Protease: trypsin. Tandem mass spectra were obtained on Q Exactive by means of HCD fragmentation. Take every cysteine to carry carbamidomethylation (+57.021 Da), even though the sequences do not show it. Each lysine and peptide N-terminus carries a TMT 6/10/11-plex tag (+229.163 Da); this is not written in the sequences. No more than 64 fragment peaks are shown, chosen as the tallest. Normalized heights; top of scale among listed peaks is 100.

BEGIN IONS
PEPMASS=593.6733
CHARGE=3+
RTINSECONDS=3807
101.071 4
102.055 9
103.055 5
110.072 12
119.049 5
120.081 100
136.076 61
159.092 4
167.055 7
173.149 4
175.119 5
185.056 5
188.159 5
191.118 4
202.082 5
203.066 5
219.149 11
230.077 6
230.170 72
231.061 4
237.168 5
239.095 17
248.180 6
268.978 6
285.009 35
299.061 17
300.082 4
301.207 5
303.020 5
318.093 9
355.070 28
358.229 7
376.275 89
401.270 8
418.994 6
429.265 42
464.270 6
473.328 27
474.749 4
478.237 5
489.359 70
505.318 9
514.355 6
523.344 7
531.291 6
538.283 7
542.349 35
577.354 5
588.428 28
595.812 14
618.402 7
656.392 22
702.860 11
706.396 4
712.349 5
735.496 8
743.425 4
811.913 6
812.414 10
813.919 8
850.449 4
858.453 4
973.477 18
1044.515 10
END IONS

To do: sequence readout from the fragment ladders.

The precursor ion at m/z 593.6733 carries charge 3+, so its neutral mass is 1777.998 Da.

y series | from C-terminus | start H2O + H+ (19.018):
y1 376.275: +357.257 = K(+229.16)
y2 489.359: +113.084 = L/I
y3 588.428: +99.069 = V
y4 735.496: +147.068 = F
Last y -> MH+ (whole peptide): 1043.51 = an unread stretch

b ions: N-terminus first, starting mass one proton (1.007):
b1 301.207: +300.200 = A with the terminal +229.16
b2 358.229: +57.022 = G
b3 429.265: +71.036 = A
b4 542.349: +113.084 = L/I
b5 656.392: +114.043 = N
b6 743.425: +87.033 = S
b7 858.453: +115.028 = maybe D
b8 973.477: +115.024 = D
b9 1044.515: +71.038 = A

Result: AGALNS[115.028 Da]DAFVLK, incomplete where a mass is shown. L stands for leucine or isoleucine, which have the same mass.

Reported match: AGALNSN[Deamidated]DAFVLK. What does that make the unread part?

The gap of 115.028 is N[Deamidated], calculated 115.027.
Calculated mass 1777.998 Da; observed 1777.998 Da.

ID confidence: very high, 98%
Marked peaks: 376.275 [y1], 489.359 [y2], 588.428 [y3], 735.496 [y4], 301.207 [b1], 358.229 [b2], 429.265 [b3], 542.349 [b4], 656.392 [b5], 743.425 [b6], 858.453 [b7], 973.477 [b8], 1044.515 [b9], 401.270 [a3], 514.355 [a4], 185.056 [int. SN[Deamidated]-H2O], 202.082 [int. NS], 203.066 [int. SN[Deamidated]], 231.061 [int. N[Deamidated]D], 300.082 [int. SN[Deamidated]D-H2O], 318.093 [int. SN[Deamidated]D], 120.081 [imm. F], 230.170 [intact tag]